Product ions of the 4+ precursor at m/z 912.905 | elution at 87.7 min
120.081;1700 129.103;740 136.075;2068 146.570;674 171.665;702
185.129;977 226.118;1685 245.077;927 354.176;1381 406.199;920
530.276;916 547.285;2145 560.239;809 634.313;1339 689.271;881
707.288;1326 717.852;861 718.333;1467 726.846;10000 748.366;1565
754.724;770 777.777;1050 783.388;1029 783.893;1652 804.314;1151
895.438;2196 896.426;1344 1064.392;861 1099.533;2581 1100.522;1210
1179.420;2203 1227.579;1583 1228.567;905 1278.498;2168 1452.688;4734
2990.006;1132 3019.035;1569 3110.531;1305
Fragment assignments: 547.285 -> y5, 634.313 -> y6, 748.366 -> y7, 895.438 -> y8, 1099.533 -> y10, 1227.579 -> y11, 1452.688 -> y13, 726.846 -> y13++, 783.388 -> y14++, 185.129 -> b2, 560.239 -> b5, 689.271 -> b6, 804.314 -> b7, 1064.392 -> b9, 1179.420 -> b10, 1278.498 -> b11, 717.852 -> y13-H2O++, 718.333 -> y13-NH3++, 226.118 -> internal PQ, 245.077 -> internal DE, 354.176 -> internal PQQ, 406.199 -> internal EYL, 120.081 -> imm(F), 136.075 -> imm(Y), 783.893 -> y14++ iso1
Candidate sequences:
1. ALMDEEDMEDVVDADEYLIPQQGFFNSPSTSR: strong, 90%
Mods: none; Calculated mass: 3647.5920 Da; Source protein: Epidermal growth factor receptor (Egfr, Q01279); Protein positions: 1002-1033; Organism: Mus musculus; Measured neutral mass: 3647.591 Da; Residues the ladder does not order: A1-L2, M3-E5, M8-E9, V12-L18, P20-Q21, G23-F24, P28-R32

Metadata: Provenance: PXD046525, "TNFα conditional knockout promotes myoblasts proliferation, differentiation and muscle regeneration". Biological source: Mus musculus. Experimental condition: material: primary myoblasts; genotype: floxed control (Tnf flox); time: 2 days differentiation; extract: cytoplasmic protein fraction. The proteins had been digested by trypsin. Mass spectrometer Orbitrap Exploris 480, fragmentation HCD.